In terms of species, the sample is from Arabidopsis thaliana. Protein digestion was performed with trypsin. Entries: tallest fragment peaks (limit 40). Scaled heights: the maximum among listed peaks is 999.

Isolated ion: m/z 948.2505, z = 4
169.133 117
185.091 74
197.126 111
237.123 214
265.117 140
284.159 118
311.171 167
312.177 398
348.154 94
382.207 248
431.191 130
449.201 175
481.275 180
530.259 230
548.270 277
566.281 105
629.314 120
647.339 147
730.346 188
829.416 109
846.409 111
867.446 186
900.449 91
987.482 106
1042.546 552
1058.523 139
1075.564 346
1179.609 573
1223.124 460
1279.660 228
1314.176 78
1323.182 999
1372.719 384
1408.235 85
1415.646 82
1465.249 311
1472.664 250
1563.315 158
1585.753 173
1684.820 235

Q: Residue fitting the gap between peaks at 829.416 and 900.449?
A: A residue mass of 71.037, that of alanine (A), matches the observed gap of 71.033.

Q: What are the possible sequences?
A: TYTTVVPVNAVSLSPLLNHVVLGGGQDASAVTTTDHR - 99%

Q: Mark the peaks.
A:
312.18: y2
730.35: y6
829.42: y7
900.45: y8
987.48: y9
1058.52: y10
1415.65: y14
1472.66: y15
1585.75: y16
1684.82: y17
1179.61: y23++
1223.12: y24++
1279.66: y25++
1323.18: y26++
1372.72: y27++
1408.24: y28++
1465.25: y29++
1563.32: y31++
1042.55: y31+++
1075.56: y32+++
265.12: b2
566.28: b5
1314.18: y26-H2O++
348.15: b3-H2O
449.20: b4-H2O
548.27: b5-H2O
647.34: b6-H2O
237.12: a2
169.13: int. VP-CO
185.09: int. SP
197.13: int. VP
311.17: int. PVN
382.21: int. PVNA
481.28: int. PVNAV

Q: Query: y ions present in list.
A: y2, y6, y7, y8, y9, y10, y14, y15, y16, y17, y23, y24, y25, y26, y27, y28, y29, y31 and y32.

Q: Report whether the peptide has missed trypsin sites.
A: No missed cleavages.

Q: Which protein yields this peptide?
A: Eukaryotic translation initiation factor 3 subunit I (TIF3I1, Q38884), residues 230 to 266 (other genes whose proteins hold it: 1).

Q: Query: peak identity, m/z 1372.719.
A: The ion observed at m/z 1372.719 is y27++. It represents the last 27 residues (VSLSPLLNHVVLGGGQDASAVTTTDHR), charge 2+.